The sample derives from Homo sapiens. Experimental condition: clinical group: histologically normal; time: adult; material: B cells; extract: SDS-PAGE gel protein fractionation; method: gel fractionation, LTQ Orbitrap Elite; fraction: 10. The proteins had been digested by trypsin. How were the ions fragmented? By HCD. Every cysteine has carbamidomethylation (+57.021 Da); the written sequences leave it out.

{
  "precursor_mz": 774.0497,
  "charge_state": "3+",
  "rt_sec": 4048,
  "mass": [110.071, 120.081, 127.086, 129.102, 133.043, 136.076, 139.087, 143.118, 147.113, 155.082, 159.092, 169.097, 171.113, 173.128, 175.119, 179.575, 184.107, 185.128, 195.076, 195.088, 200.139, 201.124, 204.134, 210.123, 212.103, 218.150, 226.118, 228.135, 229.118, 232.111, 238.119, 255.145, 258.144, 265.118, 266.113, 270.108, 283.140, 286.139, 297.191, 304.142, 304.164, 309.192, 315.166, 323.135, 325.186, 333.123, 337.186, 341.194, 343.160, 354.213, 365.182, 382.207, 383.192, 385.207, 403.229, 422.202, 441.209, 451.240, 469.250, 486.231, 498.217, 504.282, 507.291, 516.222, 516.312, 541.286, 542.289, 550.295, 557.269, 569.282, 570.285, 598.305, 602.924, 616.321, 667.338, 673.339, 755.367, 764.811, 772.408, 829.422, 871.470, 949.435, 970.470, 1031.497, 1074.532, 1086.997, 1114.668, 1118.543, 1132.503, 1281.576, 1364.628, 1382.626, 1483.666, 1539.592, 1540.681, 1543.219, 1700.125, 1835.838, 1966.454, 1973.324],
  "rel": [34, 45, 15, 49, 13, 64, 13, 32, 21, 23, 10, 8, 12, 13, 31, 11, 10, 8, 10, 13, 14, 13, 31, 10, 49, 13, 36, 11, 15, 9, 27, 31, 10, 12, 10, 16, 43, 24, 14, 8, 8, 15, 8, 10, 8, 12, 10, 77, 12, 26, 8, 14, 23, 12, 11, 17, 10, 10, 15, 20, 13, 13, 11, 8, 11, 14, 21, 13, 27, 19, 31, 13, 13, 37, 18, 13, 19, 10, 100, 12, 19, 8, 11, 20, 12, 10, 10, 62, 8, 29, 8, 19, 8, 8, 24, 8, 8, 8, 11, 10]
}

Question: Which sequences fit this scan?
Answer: (carb)-GPAIGIDLGTTYSCVGVFQHGK (high, 99%)

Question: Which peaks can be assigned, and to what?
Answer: [(110.07, "immonium H"), (120.08, "immonium F"), (129.10, "y1-H2O"), (133.04, "immonium C(cam)"), (136.08, "immonium Y"), (147.11, "y1"), (204.13, "y2"), (286.14, "int. GID"), (304.16, "int. GVF"), (341.19, "y3"), (354.21, "a4"), (382.21, "b4"), (451.24, "y4-H2O"), (469.25, "y4"), (616.32, "y5"), (667.34, "b7"), (772.41, "y7"), (871.47, "y8"), (1031.50, "y9"), (1118.54, "y10"), (1364.63, "y12-H2O"), (1382.63, "y12")]

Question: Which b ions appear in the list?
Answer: b4 and b7.

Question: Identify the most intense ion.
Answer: What appears at m/z 772.408 is y7, namely the last 7 residues (GVFQHGK), charge 1+.

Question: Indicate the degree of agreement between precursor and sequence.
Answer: -1.9 ppm, based on a calculated m/z of 774.0512.

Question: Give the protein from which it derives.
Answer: Heat shock-related 70 kDa protein 2 (HSPA2, P54652), residues 5 to 26.